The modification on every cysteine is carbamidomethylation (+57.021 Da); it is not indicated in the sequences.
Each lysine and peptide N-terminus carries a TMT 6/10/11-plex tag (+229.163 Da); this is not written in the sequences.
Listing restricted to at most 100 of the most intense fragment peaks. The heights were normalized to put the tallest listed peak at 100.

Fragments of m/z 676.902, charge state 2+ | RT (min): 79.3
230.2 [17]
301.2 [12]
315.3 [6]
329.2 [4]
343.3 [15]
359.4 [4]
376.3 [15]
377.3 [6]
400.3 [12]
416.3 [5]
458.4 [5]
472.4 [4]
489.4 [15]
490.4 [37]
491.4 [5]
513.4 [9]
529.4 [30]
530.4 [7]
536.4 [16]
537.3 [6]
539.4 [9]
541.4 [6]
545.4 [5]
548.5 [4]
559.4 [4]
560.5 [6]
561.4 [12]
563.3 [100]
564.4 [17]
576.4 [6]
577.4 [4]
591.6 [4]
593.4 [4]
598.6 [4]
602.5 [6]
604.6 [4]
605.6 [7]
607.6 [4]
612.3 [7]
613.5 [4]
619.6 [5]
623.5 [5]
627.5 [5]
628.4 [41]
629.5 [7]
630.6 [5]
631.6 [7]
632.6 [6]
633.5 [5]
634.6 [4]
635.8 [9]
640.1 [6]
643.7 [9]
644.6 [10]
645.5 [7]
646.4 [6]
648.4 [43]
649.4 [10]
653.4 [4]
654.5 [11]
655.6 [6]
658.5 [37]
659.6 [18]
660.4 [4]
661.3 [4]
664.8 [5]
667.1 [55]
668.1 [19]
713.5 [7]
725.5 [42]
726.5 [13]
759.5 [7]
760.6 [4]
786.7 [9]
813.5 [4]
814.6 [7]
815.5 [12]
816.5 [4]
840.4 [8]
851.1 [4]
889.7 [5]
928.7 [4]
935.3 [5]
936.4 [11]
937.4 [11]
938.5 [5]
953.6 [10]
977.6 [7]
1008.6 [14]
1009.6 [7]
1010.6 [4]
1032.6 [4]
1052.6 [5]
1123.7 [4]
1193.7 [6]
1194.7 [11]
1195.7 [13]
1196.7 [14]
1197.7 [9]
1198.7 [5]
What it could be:
- AVLDWYK, 99%
Elemental formula: C60[13C]8H103N11[15N]2O15
Monoisotopic mass: 1351.7906 Da
From protein: Peptidyl-tRNA hydrolase (pth, Q31RR0)
Organism: Synechococcus elongatus
Measured neutral mass: 1351.789 Da
Order not fixed by the main ion series: none
What each peak is: y3+ (725.5), b4+ (628.4), y1+ (376.3), y3+ isotope (726.5), b1+ (301.2), b2+ (400.3), y5+ (953.6), b3+ (513.4), y2+ (539.4), y4+ (840.4), b5+ (814.6), b4+ isotope (629.5), b6+ (977.6), y6+ (1052.6)

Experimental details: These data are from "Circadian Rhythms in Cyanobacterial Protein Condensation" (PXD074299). The biological source of the sample is Synechococcus elongatus PCC 7942 = FACHB-805. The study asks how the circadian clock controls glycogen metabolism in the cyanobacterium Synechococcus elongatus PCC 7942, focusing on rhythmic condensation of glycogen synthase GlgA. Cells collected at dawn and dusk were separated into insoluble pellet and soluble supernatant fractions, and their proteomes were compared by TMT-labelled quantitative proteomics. Experimental condition: strain: PCC 7942; time: dusk; extract: insoluble pellet fraction. Digestion of the proteins employed trypsin. The fragmentation method was CID, and the measurements were made on Orbitrap Fusion Lumos. Expect fragment mass errors of up to 0.5 m/z.